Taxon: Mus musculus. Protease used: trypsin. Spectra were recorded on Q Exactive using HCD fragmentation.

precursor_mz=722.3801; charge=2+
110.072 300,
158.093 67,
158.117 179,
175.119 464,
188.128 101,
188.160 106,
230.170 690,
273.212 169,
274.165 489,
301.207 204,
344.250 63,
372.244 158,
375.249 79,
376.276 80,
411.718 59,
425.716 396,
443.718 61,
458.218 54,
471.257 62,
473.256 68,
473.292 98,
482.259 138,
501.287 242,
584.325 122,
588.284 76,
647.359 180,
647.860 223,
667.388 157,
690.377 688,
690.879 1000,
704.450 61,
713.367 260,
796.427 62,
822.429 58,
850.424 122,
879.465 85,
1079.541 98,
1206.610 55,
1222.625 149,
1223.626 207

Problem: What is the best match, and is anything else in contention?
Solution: (+229.16)-AAEM(+15.99)EHLLER (very strong, 99%)

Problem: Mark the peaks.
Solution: 110.072 = Imm-H; 158.093 = y1-NH3; 175.119 = y1; 230.170 = whole tag; 273.212 = a1; 301.207 = b1; 344.250 = a2; 372.244 = b2; 473.292 = a3; 501.287 = b3; 584.325 = b4-CH4SO; 667.388 = y5; 690.377 = precursor-CH4SO 2+; 690.879 = precursor-CH4SO 2+ 13C; 713.367 = precursor-H2O 2+; 796.427 = y6; 850.424 = b6-CH4SO; 879.465 = y7-CH4SO; 1079.541 = y9-CH4SO